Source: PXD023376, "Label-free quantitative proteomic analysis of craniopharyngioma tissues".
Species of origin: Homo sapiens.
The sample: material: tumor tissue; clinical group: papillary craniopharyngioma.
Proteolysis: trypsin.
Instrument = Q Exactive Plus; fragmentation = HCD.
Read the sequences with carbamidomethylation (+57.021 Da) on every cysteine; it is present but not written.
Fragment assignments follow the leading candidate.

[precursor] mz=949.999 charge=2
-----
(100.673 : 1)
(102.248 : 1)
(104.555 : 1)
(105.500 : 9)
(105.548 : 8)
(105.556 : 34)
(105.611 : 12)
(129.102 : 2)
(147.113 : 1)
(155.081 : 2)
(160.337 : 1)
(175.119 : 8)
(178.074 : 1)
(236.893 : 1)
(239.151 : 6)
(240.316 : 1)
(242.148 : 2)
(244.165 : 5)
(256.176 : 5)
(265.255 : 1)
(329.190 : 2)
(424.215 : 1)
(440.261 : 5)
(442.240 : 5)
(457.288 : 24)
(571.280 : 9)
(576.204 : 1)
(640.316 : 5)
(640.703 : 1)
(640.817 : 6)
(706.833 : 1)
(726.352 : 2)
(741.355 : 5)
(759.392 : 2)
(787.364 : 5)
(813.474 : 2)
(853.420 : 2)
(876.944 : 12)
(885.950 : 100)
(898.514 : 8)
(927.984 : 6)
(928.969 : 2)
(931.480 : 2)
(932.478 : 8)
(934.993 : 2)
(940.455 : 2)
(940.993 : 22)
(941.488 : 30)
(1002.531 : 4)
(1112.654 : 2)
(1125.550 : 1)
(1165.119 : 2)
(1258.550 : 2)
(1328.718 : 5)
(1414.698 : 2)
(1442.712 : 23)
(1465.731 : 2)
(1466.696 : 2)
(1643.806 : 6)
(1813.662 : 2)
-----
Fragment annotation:
| m/z | ion |
|---|---|
| 147.113 | y1+ +K |
| 457.288 | y4+ +PGR |
| 1112.654 | y11+ |
| 1328.718 | y13+ +SE |
| 1643.806 | y16+ +GEE |
| 256.176 | b2+ +VR |
| 442.240 | b4+ +GE |
| 571.280 | b5+ +E |
| 787.364 | b7+ +SE |
| 1442.712 | b14+ |
| 876.944 | b17++ +PGR |
| 129.102 | y1-H2O+ |
| 440.261 | y4-NH3+ |
| 239.151 | b2-NH3+ |
| 1125.550 | b11-H2O+ |
| 940.993 | p-H2O++ |
| 941.488 | p-NH3++ |
Match: VRGEESEVTVGGLEPGRK
Match probability: 90%
PTMs: none | Matched intensity: 38% | Backbone bonds with an ion: 6 of 17 | Protein: Tenascin-X (TNXB, P22105) | Protein's organism: Homo sapiens | Residues the ladder does not order: V1-R2, G3-E4, S6-E7, V8-E14, P15-R17